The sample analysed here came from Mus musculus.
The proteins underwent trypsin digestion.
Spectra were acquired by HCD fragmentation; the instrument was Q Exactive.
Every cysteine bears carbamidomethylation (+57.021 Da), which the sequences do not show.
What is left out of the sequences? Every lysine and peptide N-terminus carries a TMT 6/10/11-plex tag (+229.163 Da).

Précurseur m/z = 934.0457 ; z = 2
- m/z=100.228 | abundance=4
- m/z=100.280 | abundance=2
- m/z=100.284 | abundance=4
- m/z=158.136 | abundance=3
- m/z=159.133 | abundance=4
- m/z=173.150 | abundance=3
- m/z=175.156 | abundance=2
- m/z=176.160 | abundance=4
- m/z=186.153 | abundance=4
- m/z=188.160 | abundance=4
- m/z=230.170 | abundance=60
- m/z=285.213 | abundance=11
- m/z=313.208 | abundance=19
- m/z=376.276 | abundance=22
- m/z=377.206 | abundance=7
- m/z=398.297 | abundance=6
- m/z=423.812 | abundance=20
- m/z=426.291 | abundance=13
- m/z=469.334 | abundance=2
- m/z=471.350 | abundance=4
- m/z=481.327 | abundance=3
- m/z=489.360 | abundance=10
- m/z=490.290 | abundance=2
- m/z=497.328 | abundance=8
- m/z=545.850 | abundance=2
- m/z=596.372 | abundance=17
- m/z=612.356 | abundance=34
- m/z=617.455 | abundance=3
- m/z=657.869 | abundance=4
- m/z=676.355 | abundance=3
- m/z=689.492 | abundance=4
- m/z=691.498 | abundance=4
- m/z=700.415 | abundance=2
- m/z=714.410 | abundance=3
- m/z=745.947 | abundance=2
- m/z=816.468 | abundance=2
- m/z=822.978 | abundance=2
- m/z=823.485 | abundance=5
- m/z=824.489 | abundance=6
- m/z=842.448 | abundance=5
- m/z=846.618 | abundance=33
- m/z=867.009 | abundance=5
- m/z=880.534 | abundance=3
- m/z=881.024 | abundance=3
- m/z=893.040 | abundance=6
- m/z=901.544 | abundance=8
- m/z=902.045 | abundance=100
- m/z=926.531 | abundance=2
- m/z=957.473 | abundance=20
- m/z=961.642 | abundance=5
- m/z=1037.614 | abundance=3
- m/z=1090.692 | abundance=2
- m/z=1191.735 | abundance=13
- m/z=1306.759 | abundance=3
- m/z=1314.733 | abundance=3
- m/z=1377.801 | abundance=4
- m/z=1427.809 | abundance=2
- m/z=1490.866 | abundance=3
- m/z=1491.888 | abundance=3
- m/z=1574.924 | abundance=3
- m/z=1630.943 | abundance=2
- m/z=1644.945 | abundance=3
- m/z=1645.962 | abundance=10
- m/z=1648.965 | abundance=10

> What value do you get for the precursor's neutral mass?
1866.077 Da; that is (m/z − 1.00728) times 2.

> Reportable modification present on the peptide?
Yes, it carries oxidation on M1.

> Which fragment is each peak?
230.170  tag ion
376.276  y1
377.206  b1
426.291  b2-64
471.350  y2-18
489.360  y2
490.290  b2
497.328  b3-64
545.850  y5^2
596.372  y6^2
612.356  b4-64
676.355  b4
745.947  y9^2
842.448  b6-64
846.618  y3
902.045  precursor-64^2
957.473  b7-64
961.642  y4
1090.692  y5
1191.735  y6
1306.759  y7
1314.733  b8-64
1377.801  y8
1427.809  b9-64

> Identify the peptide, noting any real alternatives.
{"M(ox)LADTEDKLK": 0.99}

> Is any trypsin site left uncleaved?
1 left uncut: after K8.

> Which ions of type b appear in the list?
b1, b2 and b4.

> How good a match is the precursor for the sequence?
The mass error is +1.5 ppm, as the calculated m/z is 934.0443.

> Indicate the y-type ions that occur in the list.
y1, y2, y3, y4, y5, y6, y7, y8 and y9.